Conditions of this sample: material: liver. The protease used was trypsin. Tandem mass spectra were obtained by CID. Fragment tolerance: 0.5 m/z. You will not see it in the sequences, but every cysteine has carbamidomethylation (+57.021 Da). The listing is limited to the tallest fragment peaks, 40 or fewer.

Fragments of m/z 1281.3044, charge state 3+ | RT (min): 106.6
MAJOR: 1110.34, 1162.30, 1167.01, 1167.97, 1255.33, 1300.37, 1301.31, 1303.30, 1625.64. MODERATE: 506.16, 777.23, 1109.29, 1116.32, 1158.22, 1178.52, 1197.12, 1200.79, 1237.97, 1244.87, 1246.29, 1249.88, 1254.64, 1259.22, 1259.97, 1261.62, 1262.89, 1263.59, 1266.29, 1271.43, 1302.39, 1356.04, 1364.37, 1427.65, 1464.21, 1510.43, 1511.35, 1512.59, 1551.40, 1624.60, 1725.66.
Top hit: HLCDAFTAQAGQPINPNTMLNNAVCNVIASLIFAR
Match confidence: 90%
PTMs: only the fixed ones
Monoisotopic mass: 3840.8862 Da
Order taken from the database: H1-A8, Q9-A10, G11-Q12, P13-I14, P16-V24, C25-I28, A29-L31, F33-R35
Matched peaks: 506.16 y4, 777.23 y7, 1263.59 y11, 1109.29 y20 2+, 1167.01 y21 2+, 1271.43 y23 2+, 1364.37 y25 2+, 1464.21 y27 2+, 1300.37 b12, 1510.43 b14, 1624.60 b15, 1725.66 b32 2+